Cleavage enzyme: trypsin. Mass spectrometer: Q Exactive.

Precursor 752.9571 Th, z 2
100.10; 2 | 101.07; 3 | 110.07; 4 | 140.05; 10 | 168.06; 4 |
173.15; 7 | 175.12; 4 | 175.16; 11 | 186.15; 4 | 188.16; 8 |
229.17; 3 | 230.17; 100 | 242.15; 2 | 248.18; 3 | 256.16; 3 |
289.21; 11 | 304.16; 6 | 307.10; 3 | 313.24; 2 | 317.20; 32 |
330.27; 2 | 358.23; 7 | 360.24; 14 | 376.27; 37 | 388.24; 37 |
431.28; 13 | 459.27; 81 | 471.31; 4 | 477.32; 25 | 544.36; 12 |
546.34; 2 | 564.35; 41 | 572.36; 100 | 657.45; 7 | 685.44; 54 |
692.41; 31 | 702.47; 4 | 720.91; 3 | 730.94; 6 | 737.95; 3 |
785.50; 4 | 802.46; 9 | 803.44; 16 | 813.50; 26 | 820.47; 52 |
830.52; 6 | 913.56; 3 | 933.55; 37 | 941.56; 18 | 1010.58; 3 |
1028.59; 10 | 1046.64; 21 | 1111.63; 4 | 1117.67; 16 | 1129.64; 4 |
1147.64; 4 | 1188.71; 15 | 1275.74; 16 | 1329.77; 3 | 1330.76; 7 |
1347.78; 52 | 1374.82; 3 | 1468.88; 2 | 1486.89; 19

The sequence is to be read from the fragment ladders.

For the precursor at m/z 752.9571 in charge state 2+, the neutral mass is 1503.900 Da.

y series, read from the C-terminus, starting from water plus a proton (19.018):
y1 376.27: +357.25 = K(+229.16)
y2 477.32: +101.05 = T
y3 564.35: +87.03 = S
y4 692.41: +128.06 = Q
y5 820.47: +128.06 = Q
y6 933.55: +113.08 = L/I
y7 1046.64: +113.09 = L/I
y8 1117.67: +71.03 = A
y9 1188.71: +71.04 = A
Spacing between the final y ion and MH+: 316.20 = S with the terminal +229.16

b series | from N-terminus | start H+ (1.007):
b1 317.20: +316.19 = S with the terminal +229.16
b2 388.24: +71.04 = A
b3 459.27: +71.03 = A
b4 572.36: +113.09 = L/I
b5 685.44: +113.08 = L/I
b6 813.50: +128.06 = Q
b7 941.56: +128.06 = Q
b8 1028.59: +87.03 = S
b9 1129.64: +101.05 = T
The last b ion falls 357.26 short of MH+ minus water, which corresponds to K(+229.16)

Answer: the peptide is (tmt)-SAALIQQSTK(tmt), with calculated mass 1503.903 Da. Note that the steps do not separate L from I.

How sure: near certain, 99%
Marked peaks: imm(Q) at 101.07 | cleaved tag at 230.17 | int. IQ at 242.15 | int. AAL at 256.16 | a1 at 289.21 | b1 at 317.20 | a2 at 360.24 | y1 at 376.27 | b2 at 388.24 | a3 at 431.28 | b3 at 459.27 | y2 at 477.32 | a4 at 544.36 | y3-H2O at 546.34 | y3 at 564.35 | b4 at 572.36 | a5 at 657.45 | b5 at 685.44 | y4 at 692.41 | a6 at 785.50 | y5-H2O at 802.46 | y5-NH3 at 803.44 | b6 at 813.50 | y5 at 820.47 | a7 at 913.56 | y6 at 933.55 | b7 at 941.56 | b8-H2O at 1010.58 | b8 at 1028.59 | y7 at 1046.64 | b9-H2O at 1111.63 | y8 at 1117.67 | b9 at 1129.64 | y9 at 1188.71